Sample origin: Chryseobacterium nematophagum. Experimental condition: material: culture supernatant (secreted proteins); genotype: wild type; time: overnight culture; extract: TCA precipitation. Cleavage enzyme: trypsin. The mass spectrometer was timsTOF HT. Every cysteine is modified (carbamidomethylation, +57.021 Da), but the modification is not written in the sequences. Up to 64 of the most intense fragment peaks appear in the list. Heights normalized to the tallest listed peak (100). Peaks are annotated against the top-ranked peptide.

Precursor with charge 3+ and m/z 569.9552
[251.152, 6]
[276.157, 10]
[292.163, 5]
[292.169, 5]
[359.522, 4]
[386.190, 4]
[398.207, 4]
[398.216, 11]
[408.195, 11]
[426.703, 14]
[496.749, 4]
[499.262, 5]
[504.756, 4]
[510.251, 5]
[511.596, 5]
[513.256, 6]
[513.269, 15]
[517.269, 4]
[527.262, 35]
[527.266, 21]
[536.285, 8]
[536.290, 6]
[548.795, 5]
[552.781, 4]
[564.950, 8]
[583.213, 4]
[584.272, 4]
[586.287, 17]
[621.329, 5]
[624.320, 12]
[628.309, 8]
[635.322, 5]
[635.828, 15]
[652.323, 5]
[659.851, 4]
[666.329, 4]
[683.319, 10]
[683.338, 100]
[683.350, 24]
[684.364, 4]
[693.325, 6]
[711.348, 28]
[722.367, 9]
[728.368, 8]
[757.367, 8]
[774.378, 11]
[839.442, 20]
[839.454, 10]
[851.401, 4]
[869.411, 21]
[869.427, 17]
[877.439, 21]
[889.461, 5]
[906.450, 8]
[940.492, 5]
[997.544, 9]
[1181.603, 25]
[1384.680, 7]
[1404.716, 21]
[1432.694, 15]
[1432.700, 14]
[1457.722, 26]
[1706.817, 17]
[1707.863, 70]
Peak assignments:
- y2 +KE, 276.157
- y4 +FY, 586.287
- y5 +P, 683.338
- y6 +W, 869.411
- y7++ +K, 499.262
- y9 +PS, 1181.603
- y11 +FE, 1457.722
- b2 +HI, 251.152
- b3 +F, 398.216
- b4 +E, 527.262
- b5 +P, 624.320
- b6 +S, 711.348
- b7 +K, 839.442
- b8++ +W, 513.269
- b10++ +PF, 635.322
- b11 +Y, 1432.700
- y6-H2O, 851.401
- y6-NH3++, 426.703
- b6-H2O, 693.325
- b8-NH3++, 504.756
- b9-H2O++, 552.781
- a6, 683.350
- a11, 1404.716
- precursor, 1707.863
- internal PFY, 408.195
- internal PFYK, 536.290
Shortlist:
* HIFEPSKWPFYKE 0.99
Chemical formula: C85H114N18O20
Theoretical neutral mass: 1706.8457 Da
Intensity explained: 63%
Backbone bonds with an ion: 10 of 12
Source protein: Uncharacterized protein (D1632_10705, A0A3M7LBD7)
Protein positions: 132-144
Order not shown by the fragments: H1-I2, K12-E13